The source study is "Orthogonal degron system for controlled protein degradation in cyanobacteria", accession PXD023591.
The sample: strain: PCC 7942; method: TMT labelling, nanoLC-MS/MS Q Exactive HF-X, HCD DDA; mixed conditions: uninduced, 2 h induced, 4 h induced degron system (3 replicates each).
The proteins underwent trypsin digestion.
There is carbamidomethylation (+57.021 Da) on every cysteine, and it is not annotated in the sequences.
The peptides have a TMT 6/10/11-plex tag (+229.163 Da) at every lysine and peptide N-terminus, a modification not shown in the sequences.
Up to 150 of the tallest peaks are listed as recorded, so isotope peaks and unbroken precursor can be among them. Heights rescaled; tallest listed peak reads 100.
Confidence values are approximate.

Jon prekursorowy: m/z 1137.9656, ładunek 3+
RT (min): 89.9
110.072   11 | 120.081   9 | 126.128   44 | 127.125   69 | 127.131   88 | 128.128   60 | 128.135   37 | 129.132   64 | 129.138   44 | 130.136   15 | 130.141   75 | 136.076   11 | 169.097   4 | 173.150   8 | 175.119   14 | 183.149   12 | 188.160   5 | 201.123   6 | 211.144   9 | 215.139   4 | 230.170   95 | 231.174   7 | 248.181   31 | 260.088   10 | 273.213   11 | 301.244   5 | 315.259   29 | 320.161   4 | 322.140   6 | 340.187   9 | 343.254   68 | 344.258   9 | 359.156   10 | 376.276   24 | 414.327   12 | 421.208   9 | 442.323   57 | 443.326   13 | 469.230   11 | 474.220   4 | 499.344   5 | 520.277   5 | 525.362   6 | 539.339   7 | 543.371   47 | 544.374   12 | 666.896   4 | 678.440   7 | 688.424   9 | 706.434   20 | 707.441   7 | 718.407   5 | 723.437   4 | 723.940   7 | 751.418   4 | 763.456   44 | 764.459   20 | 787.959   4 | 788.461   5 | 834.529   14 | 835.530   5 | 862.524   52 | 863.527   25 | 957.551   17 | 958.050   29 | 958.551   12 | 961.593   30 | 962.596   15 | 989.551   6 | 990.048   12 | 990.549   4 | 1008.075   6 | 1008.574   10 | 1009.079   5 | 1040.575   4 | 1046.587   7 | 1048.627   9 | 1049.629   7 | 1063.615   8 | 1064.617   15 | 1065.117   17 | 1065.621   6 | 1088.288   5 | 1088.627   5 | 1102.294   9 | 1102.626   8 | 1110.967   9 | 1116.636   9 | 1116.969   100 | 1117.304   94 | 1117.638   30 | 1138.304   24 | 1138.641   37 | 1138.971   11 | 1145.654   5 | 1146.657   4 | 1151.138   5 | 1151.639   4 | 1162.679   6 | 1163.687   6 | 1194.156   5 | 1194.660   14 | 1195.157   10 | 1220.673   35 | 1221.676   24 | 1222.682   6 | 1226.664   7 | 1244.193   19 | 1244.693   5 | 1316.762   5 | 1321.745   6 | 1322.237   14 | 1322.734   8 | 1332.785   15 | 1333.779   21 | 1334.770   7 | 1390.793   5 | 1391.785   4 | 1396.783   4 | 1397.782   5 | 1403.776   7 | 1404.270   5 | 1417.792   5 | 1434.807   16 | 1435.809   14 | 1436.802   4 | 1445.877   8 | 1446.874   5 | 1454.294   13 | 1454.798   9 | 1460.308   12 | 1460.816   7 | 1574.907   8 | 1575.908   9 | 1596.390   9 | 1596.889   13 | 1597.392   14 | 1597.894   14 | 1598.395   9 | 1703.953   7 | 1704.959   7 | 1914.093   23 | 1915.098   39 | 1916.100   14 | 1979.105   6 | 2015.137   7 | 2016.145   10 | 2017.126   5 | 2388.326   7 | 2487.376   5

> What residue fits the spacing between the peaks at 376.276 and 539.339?
The spacing of 163.063 matches tyrosine (Y), whose residue mass is 163.063.

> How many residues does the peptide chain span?
Peptide length = 27 residues.

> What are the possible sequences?
LVTYGVVSGDITPIEEIGIVGVREM(ox)YK 99%

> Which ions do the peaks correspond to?
126.128 [reporter] | 127.125 [reporter] | 127.131 [reporter] | 128.128 [reporter] | 128.135 [reporter] | 129.132 [reporter] | 129.138 [reporter] | 130.136 [reporter] | 130.141 [reporter] | 136.076 [Y immonium] | 230.170 [cleaved tag] | 231.174 [cleaved tag iso1] | 260.088 [internal-SGD] | 315.259 [a1] | 320.161 [internal-YGV] | 322.140 [internal-TYG] | 340.187 [internal-PIE] | 343.254 [b1] | 344.258 [b1 iso1] | 359.156 [internal-VSGD] | 376.276 [y1] | 414.327 [a2] | 421.208 [internal-VTYG] | 442.323 [b2] | 443.326 [b2 iso1] | 469.230 [internal-PIEE] | 525.362 [b3-H2O] | 539.339 [y2] | 543.371 [b3] | 544.374 [b3 iso1] | 678.440 [a4] | 688.424 [b4-H2O] | 706.434 [b4] | 707.441 [b4 iso1] | 751.418 [y4-CH4SO] | 763.456 [b5] | 764.459 [b5 iso1] | 834.529 [a6] | 835.530 [a6 iso1] | 862.524 [b6] | 863.527 [b6 iso1] | 957.551 [y15-CH4SO(2+)] | 958.050 [y15-CH4SO(2+) iso1] | 958.551 [y15-CH4SO(2+) iso2] | 961.593 [b7] | 962.596 [b7 iso1] | 989.551 [y15(2+)] | 990.048 [y15(2+) iso1] | 990.549 [y15(2+) iso2] | 1048.627 [b8] | 1049.629 [b8 iso1] | 1063.615 [y7-CH4SO] | 1116.636 [prec-CH4SO(3+)] | 1162.679 [y8-CH4SO] | 1163.687 [y8-CH4SO iso1] | 1220.673 [b10] | 1221.676 [b10 iso1] | 1222.682 [b10 iso2] | 1321.745 [y9-H2O] | 1332.785 [y10-CH4SO] | 1333.779 [y10-CH4SO iso1] | 1396.783 [y10] | 1397.782 [y10 iso1] | 1434.807 [b12] | 1435.809 [b12 iso1] | 1436.802 [b12 iso2] | 1445.877 [y11-CH4SO] | 1446.874 [y11-CH4SO iso1] | 1574.907 [y12-CH4SO] | 1575.908 [y12-CH4SO iso1] | 1703.953 [y13-CH4SO] | 1704.959 [y13-CH4SO iso1] | 1914.093 [y15-CH4SO] | 1915.098 [y15-CH4SO iso1] | 1916.100 [y15-CH4SO iso2] | 2015.137 [y16-CH4SO] | 2016.145 [y16-CH4SO iso1]